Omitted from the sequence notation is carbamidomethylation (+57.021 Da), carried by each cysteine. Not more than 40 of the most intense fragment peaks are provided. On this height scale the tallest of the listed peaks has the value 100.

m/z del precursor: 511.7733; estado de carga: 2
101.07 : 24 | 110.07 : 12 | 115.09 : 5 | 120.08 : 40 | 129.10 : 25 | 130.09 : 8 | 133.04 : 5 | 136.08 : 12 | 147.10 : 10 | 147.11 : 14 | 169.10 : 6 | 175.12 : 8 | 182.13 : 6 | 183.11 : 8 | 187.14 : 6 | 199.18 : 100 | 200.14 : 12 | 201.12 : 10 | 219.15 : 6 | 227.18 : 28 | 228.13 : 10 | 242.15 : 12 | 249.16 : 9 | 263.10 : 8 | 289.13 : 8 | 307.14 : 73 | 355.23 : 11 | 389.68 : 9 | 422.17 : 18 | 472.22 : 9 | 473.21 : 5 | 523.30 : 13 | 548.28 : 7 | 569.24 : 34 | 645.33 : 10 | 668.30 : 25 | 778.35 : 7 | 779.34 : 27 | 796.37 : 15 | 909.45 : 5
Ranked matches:
- IIQVFDCK | near certain, 99%
Modified residues: only the fixed ones
Chemical formula: C46H75N11O13S
Calculated monoisotopic mass: 1021.5267 Da
Error: +5.3 ppm
Share of listed intensity explained: 79%
Bonds covered: 7 of 7
From protein: Dynein-1-beta heavy chain, flagellar inner arm I1 complex (DHC10, Q9MBF8)
Location: 2110-2117
Organism: Chlamydomonas reinhardtii
Neutral mass: 1021.532 Da
Order taken from the database: none
Interpreted peaks: 147.11 y1 +K | 307.14 y2 +C | 422.17 y3 +D | 569.24 y4 +F | 668.30 y5 +V | 796.37 y6 +Q | 909.45 y7 +I | 227.18 b2 +II | 355.23 b3 +Q | 129.10 y1-H2O | 130.09 y1-NH3 | 289.13 y2-H2O | 778.35 y6-H2O | 779.34 y6-NH3 | 389.68 y6-H2O++ | 199.18 a2 | 200.14 internal-QV-CO | 228.13 internal-QV | 242.15 internal-IQ | 263.10 internal-FD | 101.07 Q immonium | 120.08 F immonium | 133.04 C(cam) immonium

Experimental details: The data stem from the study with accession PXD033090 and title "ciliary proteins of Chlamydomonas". Species: Chlamydomonas reinhardtii. Recorded for this sample: strain: 21gr (CC-1690, mt+); genotype: wild type; material: cilia. The proteins were cleaved with trypsin. Fragmentation was carried out by HCD, with Q Exactive HF as the instrument.